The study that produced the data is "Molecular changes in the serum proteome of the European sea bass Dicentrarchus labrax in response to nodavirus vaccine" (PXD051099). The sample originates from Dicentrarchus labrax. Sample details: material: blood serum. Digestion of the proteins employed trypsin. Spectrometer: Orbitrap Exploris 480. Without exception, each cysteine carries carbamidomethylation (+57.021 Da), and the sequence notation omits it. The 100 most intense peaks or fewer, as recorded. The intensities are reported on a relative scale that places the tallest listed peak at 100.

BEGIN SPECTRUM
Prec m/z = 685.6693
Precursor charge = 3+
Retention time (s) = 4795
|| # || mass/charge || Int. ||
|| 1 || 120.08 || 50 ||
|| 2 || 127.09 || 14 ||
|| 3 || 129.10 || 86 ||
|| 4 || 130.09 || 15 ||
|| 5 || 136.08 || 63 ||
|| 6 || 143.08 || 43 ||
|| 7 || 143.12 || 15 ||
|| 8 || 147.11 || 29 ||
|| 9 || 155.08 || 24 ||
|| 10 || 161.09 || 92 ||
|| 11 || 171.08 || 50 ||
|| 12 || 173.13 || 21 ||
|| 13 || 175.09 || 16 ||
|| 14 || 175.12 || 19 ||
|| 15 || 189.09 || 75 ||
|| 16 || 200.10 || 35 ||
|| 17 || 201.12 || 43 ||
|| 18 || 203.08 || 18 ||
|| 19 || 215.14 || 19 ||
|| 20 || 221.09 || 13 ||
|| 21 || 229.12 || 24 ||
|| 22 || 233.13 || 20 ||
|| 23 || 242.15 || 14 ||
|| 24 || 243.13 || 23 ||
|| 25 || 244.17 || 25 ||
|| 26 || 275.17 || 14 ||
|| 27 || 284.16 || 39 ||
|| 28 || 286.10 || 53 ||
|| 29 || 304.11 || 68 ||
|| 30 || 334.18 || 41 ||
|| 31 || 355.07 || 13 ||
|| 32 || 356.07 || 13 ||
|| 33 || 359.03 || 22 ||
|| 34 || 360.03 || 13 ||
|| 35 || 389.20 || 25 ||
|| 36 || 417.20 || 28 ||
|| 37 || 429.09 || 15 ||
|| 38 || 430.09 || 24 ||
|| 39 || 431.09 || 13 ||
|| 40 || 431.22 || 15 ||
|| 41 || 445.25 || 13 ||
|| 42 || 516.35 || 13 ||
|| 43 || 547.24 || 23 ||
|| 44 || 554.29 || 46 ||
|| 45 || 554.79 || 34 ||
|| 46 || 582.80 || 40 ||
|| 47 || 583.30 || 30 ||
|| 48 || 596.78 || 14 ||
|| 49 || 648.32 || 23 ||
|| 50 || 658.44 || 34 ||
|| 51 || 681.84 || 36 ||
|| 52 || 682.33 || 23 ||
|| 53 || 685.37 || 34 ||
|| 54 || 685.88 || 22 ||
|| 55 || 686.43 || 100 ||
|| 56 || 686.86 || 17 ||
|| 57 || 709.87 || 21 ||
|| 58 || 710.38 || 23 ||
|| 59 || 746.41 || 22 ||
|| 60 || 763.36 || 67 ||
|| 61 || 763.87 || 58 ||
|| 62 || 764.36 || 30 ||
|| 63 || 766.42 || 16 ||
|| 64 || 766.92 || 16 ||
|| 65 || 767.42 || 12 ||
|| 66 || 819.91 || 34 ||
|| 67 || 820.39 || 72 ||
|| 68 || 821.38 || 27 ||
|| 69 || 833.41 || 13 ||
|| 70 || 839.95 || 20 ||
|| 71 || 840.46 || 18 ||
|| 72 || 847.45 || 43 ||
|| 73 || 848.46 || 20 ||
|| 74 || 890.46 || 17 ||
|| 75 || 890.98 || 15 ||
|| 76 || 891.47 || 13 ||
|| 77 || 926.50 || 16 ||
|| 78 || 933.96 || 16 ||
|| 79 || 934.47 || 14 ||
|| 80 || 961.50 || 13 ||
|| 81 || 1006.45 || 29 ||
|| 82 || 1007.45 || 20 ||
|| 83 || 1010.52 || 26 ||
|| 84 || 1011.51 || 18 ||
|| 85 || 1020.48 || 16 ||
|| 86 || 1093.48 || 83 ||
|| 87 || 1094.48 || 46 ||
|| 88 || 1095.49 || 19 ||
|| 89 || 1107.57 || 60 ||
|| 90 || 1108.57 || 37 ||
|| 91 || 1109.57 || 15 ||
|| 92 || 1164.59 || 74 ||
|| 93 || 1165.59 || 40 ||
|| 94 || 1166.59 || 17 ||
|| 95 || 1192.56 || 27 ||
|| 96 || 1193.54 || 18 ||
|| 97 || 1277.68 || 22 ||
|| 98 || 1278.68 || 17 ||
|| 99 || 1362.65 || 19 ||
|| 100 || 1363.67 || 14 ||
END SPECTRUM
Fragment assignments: 147.11: y1; 648.32: y5; 763.36: y6; 820.39: y7; 1006.45: y8; 1093.48: y9; 547.24: y9++; 1192.56: y10; 596.78: y10++; 1362.65: y12; 681.84: y12++; 819.91: y14++; 933.96: y16++; 189.09: b2; 304.11: b3; 417.20: b4; 129.10: y1-H2O; 130.09: y1-NH3; 171.08: b2-H2O; 286.10: b3-H2O; 161.09: a2; 389.20: a4; 334.18: internal IYG; 136.08: immonium Y; 682.33: y12++ isotope; 934.47: y16++ isotope; 1007.45: y8 isotope; 1094.48: y9 isotope; 1095.49: y9 2nd isotope
Peptide call: STDIIYGLVSWGDQCGRK
Posterior probability: 99%
PTMs: only the fixed ones | Formula: C89H139N25O29S | Mass error: -1.5 ppm | Neutral mass: 2053.986 Da | Order not fixed by the main ion series: S1-T2, I5-Y6, G7-L8, Q14-R17